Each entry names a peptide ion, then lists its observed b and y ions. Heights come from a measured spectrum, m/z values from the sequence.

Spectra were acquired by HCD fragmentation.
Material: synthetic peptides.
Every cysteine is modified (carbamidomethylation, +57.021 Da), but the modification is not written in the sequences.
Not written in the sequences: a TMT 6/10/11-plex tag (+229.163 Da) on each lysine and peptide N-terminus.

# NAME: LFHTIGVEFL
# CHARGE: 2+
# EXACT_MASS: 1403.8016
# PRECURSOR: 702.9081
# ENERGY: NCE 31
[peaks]
132.102;7 y1
279.170;20 y2
343.254;4 b1
408.213;2 y3
421.260;13 b5++
449.771;100 b6++
490.323;12 b2
499.305;36 b7++
563.827;93 b8++
627.382;13 b3
637.361;14 b9++
728.429;14 b4
841.513;9 b5
898.535;9 b6
997.603;6 b7
1126.646;6 b8

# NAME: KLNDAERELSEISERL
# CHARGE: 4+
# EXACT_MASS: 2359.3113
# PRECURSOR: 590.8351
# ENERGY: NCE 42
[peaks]
132.102;8 y1
288.203;21 y2
294.218;21 b1++
350.760;10 b2++
407.781;17 b3++
417.246;6 y3
429.259;11 b7+++
465.295;100 b4++
472.273;6 b8+++
500.813;29 b5++
504.278;49 y4
509.968;3 b9+++
538.979;7 b10+++
565.335;36 b6++
581.993;46 b11+++
587.428;4 b1
616.336;13 y10++
617.362;29 y5
619.688;6 b12+++
648.698;11 b13+++
691.712;15 b14+++
716.376;30 y12++
746.404;13 y6
764.448;3 b9++
830.910;8 y14++
833.436;35 y7
872.486;15 b11++
887.453;3 y15++
946.520;12 y8
972.544;5 b13++
1075.563;9 y9

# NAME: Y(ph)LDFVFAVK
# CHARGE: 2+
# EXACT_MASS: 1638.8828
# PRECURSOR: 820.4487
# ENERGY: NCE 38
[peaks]
376.276;100 y1
473.200;44 b1
475.344;35 y2
546.381;35 y3
586.284;15 b2
693.450;52 y4
701.311;94 b3
792.518;15 y5
848.379;39 b4
939.586;33 y6
947.448;45 b5
1054.613;11 y7
1094.516;25 b6
1165.553;24 b7
1167.698;10 y8
1264.622;14 b8

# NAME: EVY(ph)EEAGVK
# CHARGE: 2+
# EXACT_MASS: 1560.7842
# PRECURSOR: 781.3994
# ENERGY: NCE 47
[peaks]
359.213;100 b1
376.276;46 y1
458.281;36 b2
475.344;10 y2
532.366;20 y3
603.403;16 y4
701.311;14 b3
732.445;5 y5
830.353;10 b4
861.488;3 y6
959.396;12 b5
1030.433;4 b6
1087.455;4 b7

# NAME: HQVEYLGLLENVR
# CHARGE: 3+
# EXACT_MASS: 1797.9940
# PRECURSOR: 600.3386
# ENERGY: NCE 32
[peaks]
175.119;8 y1
248.147;24 b2++
274.187;4 y2
297.682;24 b3++
315.682;2 y5++
362.203;87 b4++
367.229;16 b1
388.230;11 y3
443.735;45 b5++
495.288;22 b2
500.277;6 b6++
517.273;30 y4
528.787;16 b7++
594.356;15 b3
630.357;39 y5
723.399;47 b4
743.441;16 y6
800.462;100 y7
886.462;26 b5
913.547;22 y8
999.546;3 b6
1056.568;10 b7
1076.610;12 y9
1169.652;2 b8
1205.652;6 y10

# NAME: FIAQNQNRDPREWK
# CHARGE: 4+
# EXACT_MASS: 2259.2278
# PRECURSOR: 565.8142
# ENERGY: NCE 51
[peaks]
281.681;1 y2++
376.276;53 y1
377.239;100 b1
424.253;7 y4++
472.779;52 y5++
490.323;65 b2
561.360;39 b3
562.355;44 y2
601.336;3 b8++
658.849;2 b9++
689.418;15 b4
691.398;21 y3
786.416;10 y10++
803.461;5 b5
931.520;1 b6
1045.563;4 b7